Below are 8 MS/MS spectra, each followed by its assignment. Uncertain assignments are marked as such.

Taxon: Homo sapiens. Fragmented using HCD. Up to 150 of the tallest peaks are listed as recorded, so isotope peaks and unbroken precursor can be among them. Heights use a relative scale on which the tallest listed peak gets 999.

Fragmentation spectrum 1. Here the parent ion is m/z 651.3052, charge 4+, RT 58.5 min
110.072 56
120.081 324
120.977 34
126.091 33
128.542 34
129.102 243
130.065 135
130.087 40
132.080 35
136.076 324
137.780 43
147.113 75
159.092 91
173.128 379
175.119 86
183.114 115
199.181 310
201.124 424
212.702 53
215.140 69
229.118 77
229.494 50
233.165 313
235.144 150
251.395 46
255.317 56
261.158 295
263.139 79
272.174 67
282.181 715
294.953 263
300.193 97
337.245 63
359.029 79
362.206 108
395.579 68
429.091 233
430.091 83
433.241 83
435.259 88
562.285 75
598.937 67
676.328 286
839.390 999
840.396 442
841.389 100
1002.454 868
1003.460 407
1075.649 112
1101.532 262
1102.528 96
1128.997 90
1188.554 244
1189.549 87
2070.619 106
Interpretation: YHGDSDLQ(+0.98)LDRISVYYNEATGGK [75%] or YHGDSDLQLDRISVYYNEATGGK picked at isotope +1 [15%]
Either deamidation, or the instrument picked a heavier isotope.
Observed mass: 2601.192 Da
Assignments (top candidate): 147.113 (y1), 261.158 (y3), 362.206 (y4), 433.241 (y5), 562.285 (y6), 676.328 (y7), 839.390 (y8), 1002.454 (y9), 1101.532 (y10), 1188.554 (y11), 129.102 (y1-H2O), 130.087 (y1-NH3), 173.128 (int IS-CO), 183.114 (int IS-H2O), 201.124 (int IS), 229.118 (int DL), 235.144 (int VY-CO), 263.139 (int VY), 282.181 (int ISV-H2O), 300.193 (int ISV), 110.072 (H immonium), 136.076 (Y immonium), 840.396 (y8 13C), 1003.460 (y9 13C), 1102.528 (y10 13C), 1189.549 (y11 13C)

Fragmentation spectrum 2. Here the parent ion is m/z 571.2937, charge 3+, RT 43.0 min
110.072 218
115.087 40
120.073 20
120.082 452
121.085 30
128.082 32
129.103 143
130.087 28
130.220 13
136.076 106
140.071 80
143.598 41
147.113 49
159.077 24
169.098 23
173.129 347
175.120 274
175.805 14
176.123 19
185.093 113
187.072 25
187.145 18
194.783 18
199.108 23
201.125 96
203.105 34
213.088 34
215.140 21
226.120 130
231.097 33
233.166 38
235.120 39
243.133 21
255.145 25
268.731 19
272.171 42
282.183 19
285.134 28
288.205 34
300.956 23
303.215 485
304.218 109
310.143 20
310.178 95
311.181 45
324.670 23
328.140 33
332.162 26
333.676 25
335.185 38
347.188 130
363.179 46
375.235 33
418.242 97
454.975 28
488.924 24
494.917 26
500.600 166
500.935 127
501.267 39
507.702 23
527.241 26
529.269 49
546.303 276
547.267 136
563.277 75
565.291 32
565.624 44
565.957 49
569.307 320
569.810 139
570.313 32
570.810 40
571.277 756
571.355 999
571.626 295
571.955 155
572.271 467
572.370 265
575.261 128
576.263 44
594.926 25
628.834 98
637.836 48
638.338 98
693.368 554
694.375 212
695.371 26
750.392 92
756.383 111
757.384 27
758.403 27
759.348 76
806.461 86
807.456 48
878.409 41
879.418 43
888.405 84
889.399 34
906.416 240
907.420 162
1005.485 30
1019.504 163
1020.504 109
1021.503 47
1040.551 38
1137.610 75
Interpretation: (-17.03)-QTPQHPSFLFQDKR [99%]
Bond coverage: 12 of 13; Observed mass: 1710.859 Da; Residues the ladder does not order: Q1-T2
Assignments: 175.120 (y1), 303.215 (y2), 418.242 (y3), 546.303 (y4), 693.368 (y5), 347.188 (y5²⁺), 806.461 (y6), 1040.551 (y8), 1137.610 (y9), 569.307 (y9²⁺), 637.836 (y10²⁺), 750.392 (y12²⁺), 500.600 (y12³⁺), 213.088 (b2), 310.143 (b3), 575.261 (b5), 759.348 (b7), 906.416 (b8), 1019.504 (b9), 143.598 (y2-NH3²⁺), 529.269 (y4-NH3), 628.834 (y10-H2O²⁺), 328.140 (b6-NH3²⁺), 888.405 (b8-H2O), 185.093 (a2), 547.267 (a5), 565.291 (precursor-H2O³⁺), 565.624 (precursor-NH3³⁺), 199.108 (int TP), 226.120 (int PQ), 235.120 (int HP), 332.162 (int PSF), 363.179 (int PQH), 110.072 (H immonium), 120.082 (F immonium), 121.085 (F immonium 13C), 176.123 (y1 13C), 304.218 (y2 13C), 500.935 (y12³⁺ 13C), 501.267 (y12³⁺ 13C2), 565.957 (precursor-NH3³⁺ 13C), 569.810 (y9²⁺ 13C), 570.313 (y9²⁺ 13C2), 570.810 (y9²⁺ 13C3), 576.263 (b5 13C), 694.375 (y5 13C), 907.420 (b8 13C), 1020.504 (b9 13C), 1021.503 (b9 13C2)

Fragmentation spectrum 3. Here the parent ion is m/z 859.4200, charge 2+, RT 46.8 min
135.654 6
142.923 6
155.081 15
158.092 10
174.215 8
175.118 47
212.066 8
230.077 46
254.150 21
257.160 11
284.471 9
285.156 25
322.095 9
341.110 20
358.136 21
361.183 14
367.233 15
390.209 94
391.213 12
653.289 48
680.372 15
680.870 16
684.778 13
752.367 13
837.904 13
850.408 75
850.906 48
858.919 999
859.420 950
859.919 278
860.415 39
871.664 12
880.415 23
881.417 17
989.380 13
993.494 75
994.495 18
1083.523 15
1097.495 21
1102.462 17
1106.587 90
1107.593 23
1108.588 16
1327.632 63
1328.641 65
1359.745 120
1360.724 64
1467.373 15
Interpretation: DNQPGVLIQVYEGER picked at isotope +1 [75%] or DNQ(+0.98)PGVLIQVYEGER [15%]
Either deamidation, or the instrument picked a heavier isotope.
Observed mass: 1716.825 Da (M+1 peak)
Assignments (top candidate): 175.118 (y1), 361.183 (y3), 653.289 (y5), 880.415 (y7), 993.494 (y8), 1106.587 (y9), 680.372 (y12²⁺), 230.077 (b2), 358.136 (b3), 158.092 (y1-NH3), 212.066 (b2-H2O), 341.110 (b3-NH3), 155.081 (int PG), 254.150 (int PGV), 367.233 (int PGVL), 680.870 (y12²⁺ 13C), 881.417 (y7 13C), 994.495 (y8 13C), 1107.593 (y9 13C), 1108.588 (y9 13C2)

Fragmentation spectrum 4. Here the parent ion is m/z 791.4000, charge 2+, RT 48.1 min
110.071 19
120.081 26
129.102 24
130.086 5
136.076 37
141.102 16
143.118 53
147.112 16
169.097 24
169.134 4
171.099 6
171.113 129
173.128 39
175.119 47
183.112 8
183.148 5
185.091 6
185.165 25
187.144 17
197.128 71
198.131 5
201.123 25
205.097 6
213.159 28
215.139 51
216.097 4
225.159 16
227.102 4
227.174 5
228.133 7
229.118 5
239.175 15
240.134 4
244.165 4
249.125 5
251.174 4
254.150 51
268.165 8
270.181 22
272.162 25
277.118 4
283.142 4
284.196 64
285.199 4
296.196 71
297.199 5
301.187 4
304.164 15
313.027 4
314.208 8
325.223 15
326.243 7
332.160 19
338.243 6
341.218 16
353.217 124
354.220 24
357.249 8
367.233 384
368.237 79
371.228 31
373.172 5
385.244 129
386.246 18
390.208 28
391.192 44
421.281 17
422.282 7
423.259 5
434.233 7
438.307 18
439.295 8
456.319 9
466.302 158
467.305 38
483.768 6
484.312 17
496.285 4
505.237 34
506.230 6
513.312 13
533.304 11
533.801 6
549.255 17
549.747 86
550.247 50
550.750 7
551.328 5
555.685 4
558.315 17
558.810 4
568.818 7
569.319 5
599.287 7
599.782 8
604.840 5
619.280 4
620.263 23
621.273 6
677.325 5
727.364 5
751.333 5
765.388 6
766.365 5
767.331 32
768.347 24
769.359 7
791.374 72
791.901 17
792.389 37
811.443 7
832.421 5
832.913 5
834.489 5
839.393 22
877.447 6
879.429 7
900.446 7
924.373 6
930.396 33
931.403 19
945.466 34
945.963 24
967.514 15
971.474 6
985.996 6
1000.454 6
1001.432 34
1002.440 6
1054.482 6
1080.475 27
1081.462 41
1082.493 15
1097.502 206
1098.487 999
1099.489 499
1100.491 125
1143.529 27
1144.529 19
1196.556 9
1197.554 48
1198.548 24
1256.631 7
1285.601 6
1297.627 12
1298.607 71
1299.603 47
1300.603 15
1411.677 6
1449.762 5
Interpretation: AVITVPAYFN(+0.98)DSQR [70%] or AVITVPAYFNDSQ(+0.98)R [30%]
The doubt is over which residue is modified.
Observed mass: 1580.785 Da
Assignments (top candidate): 175.119 (y1), 390.208 (y3), 505.237 (y4), 620.263 (y5), 767.331 (y6), 930.396 (y7), 1001.432 (y8), 1098.487 (y9), 549.747 (y9²⁺), 1197.554 (y10), 1298.607 (y11), 1411.677 (y12), 171.113 (b2), 284.196 (b3), 385.244 (b4), 484.312 (b5), 1080.475 (y9-H2O), 1081.462 (y9-NH3), 367.233 (b4-H2O), 466.302 (b5-H2O), 143.118 (a2), 357.249 (a4), 456.319 (a5), 141.102 (int PA-CO), 169.097 (int PA), 169.134 (int VP-CO), 173.128 (int TV-CO), 183.112 (int TV-H2O), 185.165 (int VI-CO), 187.144 (int IT-CO), 197.128 (int VP), 201.123 (int TV), 213.159 (int VI), 215.139 (int IT), 216.097 (int SQ), 268.165 (int VPA), 296.196 (int VIT-H2O), 314.208 (int VIT), 332.160 (int PAY), 120.081 (F immonium), 136.076 (Y immonium), 198.131 (int VP 13C), 285.199 (b3 13C), 297.199 (int VIT-H2O 13C), 368.237 (b4-H2O 13C), 386.246 (b4 13C), 467.305 (b5-H2O 13C), 550.247 (y9²⁺ 13C), 550.750 (y9²⁺ 13C2), 621.273 (y5 13C), 931.403 (y7 13C), 1002.440 (y8 13C), 1099.489 (y9 13C), 1100.491 (y9 13C2), 1198.548 (y10 13C), 1299.603 (y11 13C), 1300.603 (y11 13C2)

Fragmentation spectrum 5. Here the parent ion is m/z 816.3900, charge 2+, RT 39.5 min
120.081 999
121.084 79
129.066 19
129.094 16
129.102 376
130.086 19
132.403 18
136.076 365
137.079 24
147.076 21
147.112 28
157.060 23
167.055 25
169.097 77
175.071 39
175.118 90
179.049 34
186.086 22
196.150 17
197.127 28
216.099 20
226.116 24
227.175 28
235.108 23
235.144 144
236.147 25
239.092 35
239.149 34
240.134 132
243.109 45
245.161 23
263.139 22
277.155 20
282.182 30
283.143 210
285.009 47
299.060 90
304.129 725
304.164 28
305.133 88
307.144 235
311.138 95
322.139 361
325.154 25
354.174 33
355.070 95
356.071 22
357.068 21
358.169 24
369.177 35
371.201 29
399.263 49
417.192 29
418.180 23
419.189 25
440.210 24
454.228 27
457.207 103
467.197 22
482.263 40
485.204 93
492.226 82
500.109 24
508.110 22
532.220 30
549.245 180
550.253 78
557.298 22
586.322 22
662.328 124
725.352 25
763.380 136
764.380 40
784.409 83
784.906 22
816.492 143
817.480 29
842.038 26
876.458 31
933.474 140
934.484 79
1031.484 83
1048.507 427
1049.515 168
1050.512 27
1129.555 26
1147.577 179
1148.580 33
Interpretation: SSFYVN(+0.98)GLTLGGQKC(+57.02) [99%]
Bond coverage: 12 of 14; Observed mass: 1630.765 Da; Residues the ladder does not order: G12-Q13
Assignments: 179.049 (y1), 307.144 (y2), 492.226 (y4), 549.245 (y5), 662.328 (y6), 763.380 (y7), 876.458 (y8), 933.474 (y9), 1048.507 (y10), 1147.577 (y11), 175.071 (b2), 322.139 (b3), 485.204 (b4), 417.192 (y3-H2O), 418.180 (y3-NH3), 532.220 (y5-NH3), 1031.484 (y10-NH3), 1129.555 (y11-H2O), 157.060 (b2-H2O), 304.129 (b3-H2O), 467.197 (b4-H2O), 147.076 (a2), 457.207 (a4), 186.086 (int GQ), 235.108 (int SF), 235.144 (int YV-CO), 243.109 (int GGQ), 263.139 (int YV), 283.143 (int FY-CO), 311.138 (int FY), 371.201 (int GGQK), 120.081 (F immonium), 136.076 (Y immonium), 121.084 (F immonium 13C), 137.079 (Y immonium 13C), 236.147 (int YV-CO 13C), 305.133 (b3-H2O 13C), 550.253 (y5 13C), 764.380 (y7 13C), 934.484 (y9 13C), 1049.515 (y10 13C), 1050.512 (y10 13C2), 1148.580 (y11 13C)

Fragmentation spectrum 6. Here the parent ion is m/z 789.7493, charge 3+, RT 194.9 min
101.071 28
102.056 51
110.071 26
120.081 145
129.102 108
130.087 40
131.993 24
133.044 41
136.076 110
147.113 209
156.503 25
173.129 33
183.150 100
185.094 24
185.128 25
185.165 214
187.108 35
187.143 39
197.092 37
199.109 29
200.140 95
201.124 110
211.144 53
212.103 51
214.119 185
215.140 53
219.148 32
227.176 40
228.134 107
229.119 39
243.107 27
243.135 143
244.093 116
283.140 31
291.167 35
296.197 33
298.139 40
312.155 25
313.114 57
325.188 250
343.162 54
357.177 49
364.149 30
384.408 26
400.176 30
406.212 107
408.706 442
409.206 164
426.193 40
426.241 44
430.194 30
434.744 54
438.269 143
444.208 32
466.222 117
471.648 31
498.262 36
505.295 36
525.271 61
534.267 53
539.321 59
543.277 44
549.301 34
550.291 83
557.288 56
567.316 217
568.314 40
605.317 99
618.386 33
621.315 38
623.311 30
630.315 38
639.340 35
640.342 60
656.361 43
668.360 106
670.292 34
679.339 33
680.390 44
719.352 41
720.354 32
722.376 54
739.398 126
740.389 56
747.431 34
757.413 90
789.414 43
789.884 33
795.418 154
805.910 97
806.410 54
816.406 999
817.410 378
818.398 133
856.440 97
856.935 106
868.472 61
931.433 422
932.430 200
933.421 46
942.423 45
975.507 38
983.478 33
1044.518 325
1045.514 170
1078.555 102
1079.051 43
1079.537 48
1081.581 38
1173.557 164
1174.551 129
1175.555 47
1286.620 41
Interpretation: VNESLLTPLNLEIDPNAQC(+57.02)VK [99%]
Bond coverage: 15 of 20; Observed mass: 2366.226 Da; Residues the ladder does not order: V1-N2, P8-N10, N16-A17, C19-V20
Assignments: 147.113 (y1), 406.212 (y3), 534.267 (y4), 719.352 (y6), 816.406 (y7), 408.706 (y7²⁺), 931.433 (y8), 466.222 (y8²⁺), 1044.518 (y9), 1173.557 (y10), 805.910 (y14²⁺), 856.440 (y15²⁺), 214.119 (b2), 343.162 (b3), 430.194 (b4), 543.277 (b5), 656.361 (b6), 757.413 (b7), 1081.581 (b10), 129.102 (y1-H2O), 130.087 (y1-NH3), 197.092 (b2-NH3), 525.271 (b5-H2O), 639.340 (b6-NH3), 739.398 (b7-H2O), 740.389 (b7-NH3), 173.129 (int SL-CO), 183.150 (int PL-CO), 187.143 (int LT-CO), 199.109 (int TP), 200.140 (int LN-CO), 201.124 (int SL), 211.144 (int PL), 212.103 (int PN), 215.140 (int LT), 227.176 (int LL), 228.134 (int LN), 229.119 (int ID), 243.135 (int LE), 244.093 (int NE), 283.140 (int PNA), 325.188 (int PLN), 357.177 (int NLE), 438.269 (int PLNL), 444.208 (int NESL), 567.316 (int PLNLE), 101.071 (Q immonium), 102.056 (E immonium), 133.044 (C(cam) immonium), 409.206 (y7²⁺ 13C), 568.314 (int PLNLE 13C), 720.354 (y6 13C), 806.410 (y14²⁺ 13C), 817.410 (y7 13C), 856.935 (y15²⁺ 13C), 932.430 (y8 13C), 1045.514 (y9 13C), 1174.551 (y10 13C), 1175.555 (y10 13C2)

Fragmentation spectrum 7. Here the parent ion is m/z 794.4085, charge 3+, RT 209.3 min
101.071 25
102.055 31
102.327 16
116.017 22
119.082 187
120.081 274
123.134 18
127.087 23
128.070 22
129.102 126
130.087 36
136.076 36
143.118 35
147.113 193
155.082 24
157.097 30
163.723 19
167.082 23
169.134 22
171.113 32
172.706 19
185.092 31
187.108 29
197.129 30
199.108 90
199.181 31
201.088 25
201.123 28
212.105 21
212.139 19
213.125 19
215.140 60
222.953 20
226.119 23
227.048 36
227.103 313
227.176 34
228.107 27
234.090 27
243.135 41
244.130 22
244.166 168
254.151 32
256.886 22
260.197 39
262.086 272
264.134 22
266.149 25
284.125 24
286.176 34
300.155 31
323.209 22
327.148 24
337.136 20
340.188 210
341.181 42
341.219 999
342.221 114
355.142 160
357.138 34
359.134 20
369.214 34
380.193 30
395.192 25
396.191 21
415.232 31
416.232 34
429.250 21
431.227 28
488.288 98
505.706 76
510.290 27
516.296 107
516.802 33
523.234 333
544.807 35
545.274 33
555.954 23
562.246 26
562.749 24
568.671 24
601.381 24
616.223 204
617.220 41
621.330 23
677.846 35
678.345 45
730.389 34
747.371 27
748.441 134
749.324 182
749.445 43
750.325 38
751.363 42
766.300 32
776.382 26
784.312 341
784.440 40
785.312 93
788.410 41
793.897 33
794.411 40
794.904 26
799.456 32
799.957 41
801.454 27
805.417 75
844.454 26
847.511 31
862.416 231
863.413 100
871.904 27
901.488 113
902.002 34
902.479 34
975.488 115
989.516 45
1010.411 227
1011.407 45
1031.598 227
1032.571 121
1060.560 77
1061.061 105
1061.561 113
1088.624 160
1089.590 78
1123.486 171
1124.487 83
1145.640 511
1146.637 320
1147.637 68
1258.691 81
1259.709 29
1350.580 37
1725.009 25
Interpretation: TC(+57.02)PPC(+57.02)PAPELLGGPSVFLFPPK [99%]
Bond coverage: 15 of 21; Observed mass: 2380.204 Da; Residues the ladder does not order: T1-C2, P4-C5, P6-A7, P8-E9, P14-S15, F17-L18
Assignments: 147.113 (y1), 244.166 (y2), 341.219 (y3), 171.113 (y3²⁺), 488.288 (y4), 748.441 (y6), 847.511 (y7), 1031.598 (y9), 516.296 (y9²⁺), 1088.624 (y10), 544.807 (y10²⁺), 1145.640 (y11), 799.456 (y15²⁺), 1060.560 (y20²⁺), 262.086 (b2), 359.134 (b3), 616.223 (b5), 784.312 (b7), 1010.411 (b9), 1123.486 (b10), 129.102 (y1-H2O), 130.087 (y1-NH3), 323.209 (y3-H2O), 766.300 (b7-H2O), 234.090 (a2), 788.410 (precursor-H2O³⁺), 794.411 (precursor³⁺), 127.087 (int GP-CO), 155.082 (int GP), 157.097 (int PS-CO), 167.082 (int PS-H2O), 185.092 (int PS), 187.108 (int SV), 199.108 (int PE-CO), 199.181 (int LL-CO), 212.105 (int GGP), 215.140 (int EL-CO), 227.103 (int PE), 227.176 (int LL), 243.135 (int EL), 266.149 (int PAP), 340.188 (int PEL), 341.181 (int GPSV), 355.142 (int C(+57.02)PP), 395.192 (int PAPE), 431.227 (int PSVF), 510.290 (int PELLG), 523.234 (int PPC(+57.02)PA), 102.055 (E immonium), 120.081 (F immonium), 228.107 (int PE 13C), 342.221 (y3 13C), 516.802 (y9²⁺ 13C), 749.445 (y6 13C), 785.312 (b7 13C), 799.957 (y15²⁺ 13C), 1011.407 (b9 13C), 1061.061 (y20²⁺ 13C), 1061.561 (y20²⁺ 13C2), 1124.487 (b10 13C), 1146.637 (y11 13C), 1147.637 (y11 13C2)

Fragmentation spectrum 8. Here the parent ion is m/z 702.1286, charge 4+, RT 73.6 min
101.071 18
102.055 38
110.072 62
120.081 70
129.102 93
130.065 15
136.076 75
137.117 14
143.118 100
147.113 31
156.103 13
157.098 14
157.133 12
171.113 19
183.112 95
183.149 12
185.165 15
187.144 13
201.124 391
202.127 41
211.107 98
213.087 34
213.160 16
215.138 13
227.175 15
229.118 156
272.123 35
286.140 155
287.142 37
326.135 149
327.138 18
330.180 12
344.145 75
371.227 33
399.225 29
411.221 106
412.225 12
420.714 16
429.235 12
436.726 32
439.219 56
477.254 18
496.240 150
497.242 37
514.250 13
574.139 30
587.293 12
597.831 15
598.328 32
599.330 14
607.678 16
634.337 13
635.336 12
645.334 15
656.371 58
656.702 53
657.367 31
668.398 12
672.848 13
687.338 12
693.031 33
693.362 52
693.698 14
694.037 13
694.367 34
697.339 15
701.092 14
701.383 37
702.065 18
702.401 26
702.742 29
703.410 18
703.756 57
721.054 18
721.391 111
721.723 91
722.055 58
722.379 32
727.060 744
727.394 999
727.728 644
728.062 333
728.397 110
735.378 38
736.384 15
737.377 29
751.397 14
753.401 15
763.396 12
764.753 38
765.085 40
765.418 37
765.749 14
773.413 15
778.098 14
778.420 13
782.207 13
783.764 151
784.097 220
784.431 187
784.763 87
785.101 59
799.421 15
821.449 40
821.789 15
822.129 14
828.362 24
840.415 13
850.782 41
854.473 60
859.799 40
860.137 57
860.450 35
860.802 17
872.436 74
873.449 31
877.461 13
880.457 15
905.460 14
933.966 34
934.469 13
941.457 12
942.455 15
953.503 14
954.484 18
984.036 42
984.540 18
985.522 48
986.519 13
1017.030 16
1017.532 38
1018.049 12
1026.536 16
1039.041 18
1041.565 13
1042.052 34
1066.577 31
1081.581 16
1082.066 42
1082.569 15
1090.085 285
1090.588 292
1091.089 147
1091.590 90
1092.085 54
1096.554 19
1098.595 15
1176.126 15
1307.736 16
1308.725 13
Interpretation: EVDIGIPDATGRLEILQIHTKN(+0.98)MKL [75%] or EVDIGIPDATGRLEILQ(+0.98)IHTKNMKL [15%]
The doubt is over which residue is modified.
Observed mass: 2804.485 Da
Assignments (top candidate): 436.726 (y7²⁺), 984.036 (y17²⁺), 656.371 (y17³⁺), 1041.565 (y18²⁺), 1090.085 (y19²⁺), 727.060 (y19³⁺), 764.753 (y20³⁺), 783.764 (y21³⁺), 821.449 (y22³⁺), 859.799 (y23³⁺), 229.118 (b2), 344.145 (b3), 514.250 (b5), 1096.554 (y9-NH3), 1081.581 (y19-NH3²⁺), 211.107 (b2-H2O), 326.135 (b3-H2O), 439.219 (b4-H2O), 496.240 (b5-H2O), 102.055 (a1), 201.124 (a2), 143.118 (int IG-CO), 171.113 (int IG), 213.087 (int PD), 227.175 (int IL), 286.140 (int DIG), 101.071 (Q immonium), 110.072 (H immonium), 202.127 (a2 13C), 287.142 (int DIG 13C), 327.138 (b3-H2O 13C), 497.242 (b5-H2O 13C), 656.702 (y17³⁺ 13C), 727.394 (y19³⁺ 13C), 727.728 (y19³⁺ 13C2), 728.062 (y19³⁺ 13C3), 765.085 (y20³⁺ 13C), 765.418 (y20³⁺ 13C2), 765.749 (y20³⁺ 13C3), 784.097 (y21³⁺ 13C), 784.431 (y21³⁺ 13C2), 784.763 (y21³⁺ 13C3), 821.789 (y22³⁺ 13C), 822.129 (y22³⁺ 13C2), 860.137 (y23³⁺ 13C), 984.540 (y17²⁺ 13C), 1090.588 (y19²⁺ 13C), 1091.089 (y19²⁺ 13C2), 1091.590 (y19²⁺ 13C3)